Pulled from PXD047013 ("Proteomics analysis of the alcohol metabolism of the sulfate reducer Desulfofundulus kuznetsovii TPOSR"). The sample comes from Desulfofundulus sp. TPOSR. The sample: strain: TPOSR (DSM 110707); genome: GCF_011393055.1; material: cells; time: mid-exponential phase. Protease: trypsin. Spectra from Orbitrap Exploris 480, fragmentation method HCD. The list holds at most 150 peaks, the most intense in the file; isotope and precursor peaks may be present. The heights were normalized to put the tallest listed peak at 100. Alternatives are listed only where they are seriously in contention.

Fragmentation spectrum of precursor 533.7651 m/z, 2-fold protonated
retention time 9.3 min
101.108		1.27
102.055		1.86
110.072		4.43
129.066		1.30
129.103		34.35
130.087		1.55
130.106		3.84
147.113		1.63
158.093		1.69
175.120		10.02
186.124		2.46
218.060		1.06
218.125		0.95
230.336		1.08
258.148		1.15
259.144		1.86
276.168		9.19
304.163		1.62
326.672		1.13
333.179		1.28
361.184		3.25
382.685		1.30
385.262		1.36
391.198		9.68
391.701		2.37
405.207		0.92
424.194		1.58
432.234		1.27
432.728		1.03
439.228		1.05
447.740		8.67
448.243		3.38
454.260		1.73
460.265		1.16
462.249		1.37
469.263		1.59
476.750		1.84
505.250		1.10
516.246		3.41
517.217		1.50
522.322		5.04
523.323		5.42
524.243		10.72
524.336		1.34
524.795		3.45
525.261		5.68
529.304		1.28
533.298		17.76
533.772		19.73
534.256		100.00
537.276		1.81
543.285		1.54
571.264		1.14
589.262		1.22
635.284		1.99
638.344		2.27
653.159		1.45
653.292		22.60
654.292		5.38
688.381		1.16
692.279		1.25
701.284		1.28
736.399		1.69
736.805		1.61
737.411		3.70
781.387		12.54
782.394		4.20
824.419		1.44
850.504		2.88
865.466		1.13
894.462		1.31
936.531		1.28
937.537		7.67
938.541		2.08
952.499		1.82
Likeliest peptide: GDIKEYGER
How sure: high
Formula: C45H71N13O17
Theoretical neutral mass: 1065.5091 Da
Intensity explained: 28%
Bond coverage: 8 of 8
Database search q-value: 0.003
Precursor neutral mass: 1065.516 Da
Residues the ladder does not order: none
Peak annotations:
| m/z | ion |
|---|---|
| 175.120 | y1 |
| 304.163 | y2 |
| 361.184 | y3 |
| 524.243 | y4 |
| 653.292 | y5 |
| 781.387 | y6 |
| 391.198 | y6(2+) |
| 894.462 | y7 |
| 447.740 | y7(2+) |
| 505.250 | y8(2+) |
| 543.285 | b5 |
| 158.093 | y1-NH3 |
| 635.284 | y5-H2O |
| 382.685 | y6-NH3(2+) |
| 439.228 | y7-NH3(2+) |
| 258.148 | a3 |
| 101.108 | Imm-K |
| 102.055 | Imm-E |
| 391.701 | y6(2+) isotope |
| 448.243 | y7(2+) isotope |
| 654.292 | y5 isotope |
| 782.394 | y6 isotope |